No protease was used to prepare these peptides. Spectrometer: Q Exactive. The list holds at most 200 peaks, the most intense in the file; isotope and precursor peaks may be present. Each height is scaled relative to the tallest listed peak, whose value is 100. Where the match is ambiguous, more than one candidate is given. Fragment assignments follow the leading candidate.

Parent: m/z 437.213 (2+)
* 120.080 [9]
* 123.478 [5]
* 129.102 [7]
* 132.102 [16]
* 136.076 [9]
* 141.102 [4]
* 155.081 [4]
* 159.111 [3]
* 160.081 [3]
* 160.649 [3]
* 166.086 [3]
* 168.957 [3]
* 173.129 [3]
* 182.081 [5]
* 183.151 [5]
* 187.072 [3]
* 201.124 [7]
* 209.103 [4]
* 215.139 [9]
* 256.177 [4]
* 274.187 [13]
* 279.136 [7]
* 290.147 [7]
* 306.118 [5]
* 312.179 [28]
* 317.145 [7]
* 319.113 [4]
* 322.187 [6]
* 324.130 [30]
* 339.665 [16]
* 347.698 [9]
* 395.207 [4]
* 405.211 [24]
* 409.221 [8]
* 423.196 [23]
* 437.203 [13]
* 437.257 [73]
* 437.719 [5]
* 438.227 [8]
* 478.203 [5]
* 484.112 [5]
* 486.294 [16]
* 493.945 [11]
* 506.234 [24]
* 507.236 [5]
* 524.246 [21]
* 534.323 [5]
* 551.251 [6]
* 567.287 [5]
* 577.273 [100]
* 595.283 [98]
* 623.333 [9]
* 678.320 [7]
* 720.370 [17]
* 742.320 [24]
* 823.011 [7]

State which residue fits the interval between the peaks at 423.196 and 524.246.
The spacing of 101.050 matches threonine (T), whose residue mass is 101.048.

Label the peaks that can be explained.
m/z 577.273: b6-H2O
m/z 595.283: b6
m/z 324.130: b3
m/z 506.234: b5-H2O
m/z 405.211: prec-CH4SO^2+
m/z 742.320: b7
m/z 423.196: b4
m/z 524.246: b5
m/z 132.102: y1
m/z 486.294: y5-CH4SO
m/z 215.139: y2-CH4SO
m/z 409.221: internal AHVT
m/z 279.136: y2
m/z 678.320: b7-CH4SO
m/z 201.124: internal VT
m/z 507.236: b5-H2O iso1
m/z 567.287: a6
m/z 306.118: b3-H2O
m/z 209.103: internal AH
m/z 187.072: b2
m/z 173.129: internal VT-CO

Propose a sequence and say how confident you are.
DAHVTAM[+15.9949]L (confidence 0.99)

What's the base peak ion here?
The ion at m/z 577.273 is b6-H2O, corresponding to the first 6 residues (DAHVTA), charge 1+ after loss of water.